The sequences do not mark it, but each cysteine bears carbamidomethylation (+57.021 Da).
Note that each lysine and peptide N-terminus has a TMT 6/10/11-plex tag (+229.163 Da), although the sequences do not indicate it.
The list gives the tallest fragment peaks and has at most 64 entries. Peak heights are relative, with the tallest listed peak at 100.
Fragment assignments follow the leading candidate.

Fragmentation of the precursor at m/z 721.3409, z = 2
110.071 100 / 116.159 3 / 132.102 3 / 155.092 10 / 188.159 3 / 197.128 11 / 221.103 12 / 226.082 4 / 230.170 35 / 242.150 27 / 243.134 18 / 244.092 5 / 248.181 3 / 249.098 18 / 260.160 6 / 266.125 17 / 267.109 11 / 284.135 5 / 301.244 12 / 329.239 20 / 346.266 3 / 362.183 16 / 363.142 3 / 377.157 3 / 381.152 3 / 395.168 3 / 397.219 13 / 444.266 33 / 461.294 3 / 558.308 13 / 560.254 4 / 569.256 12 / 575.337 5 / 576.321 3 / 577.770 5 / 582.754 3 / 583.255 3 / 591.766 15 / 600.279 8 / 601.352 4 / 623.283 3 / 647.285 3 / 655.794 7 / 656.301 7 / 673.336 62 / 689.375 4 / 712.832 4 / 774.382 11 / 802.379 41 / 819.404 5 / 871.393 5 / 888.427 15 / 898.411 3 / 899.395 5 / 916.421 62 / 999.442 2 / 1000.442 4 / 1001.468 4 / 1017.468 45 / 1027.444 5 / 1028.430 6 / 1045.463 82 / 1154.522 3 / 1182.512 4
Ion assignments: [(110.071, "H immonium"), (132.102, "y1"), (226.082, "int(EN-H2O)"), (230.170, "tag ion"), (242.150, "y2-H2O"), (243.134, "y2-NH3"), (244.092, "int(EN)"), (249.098, "int(EH-H2O)"), (260.160, "y2"), (266.125, "int(HQ)"), (267.109, "int(EH)"), (301.244, "a1"), (329.239, "b1"), (363.142, "int(NEH-H2O)"), (377.157, "int(EHQ-H2O)"), (381.152, "int(NEH)"), (395.168, "int(EHQ)"), (397.219, "y3"), (444.266, "b2"), (558.308, "b3"), (582.754, "b8-H2O^2"), (583.255, "b8-NH3^2"), (591.766, "b8^2"), (623.283, "y5-NH3"), (647.285, "b9-NH3^2"), (655.794, "b9^2"), (656.301, "b9^2 13C"), (673.336, "b4"), (712.832, "parent-NH3^2"), (774.382, "a5"), (802.379, "b5"), (888.427, "a6"), (898.411, "b6-H2O"), (899.395, "b6-NH3"), (916.421, "b6"), (1017.468, "a7"), (1027.444, "b7-H2O"), (1028.430, "b7-NH3"), (1045.463, "b7"), (1154.522, "a8"), (1182.512, "b8")]
Candidate peptides:
  VDNDENEHQL (prob. 0.99)
Mods: only the fixed ones; Intensity explained: 84%; Bonds covered: 9 of 9; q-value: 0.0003; Precursor neutral mass: 1440.667 Da; Order not shown by the fragments: none

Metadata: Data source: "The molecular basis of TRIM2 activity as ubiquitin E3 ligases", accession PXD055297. Organisms in this study: Homo sapiens and Mus musculus. Conditions of this sample: method: TMT isobaric labelling, high pH reversed-phase fractionation, nanoLC-MS/MS DDA; fraction: fraction 11. The proteins were cleaved with trypsin. Note that fragmentation was by HCD.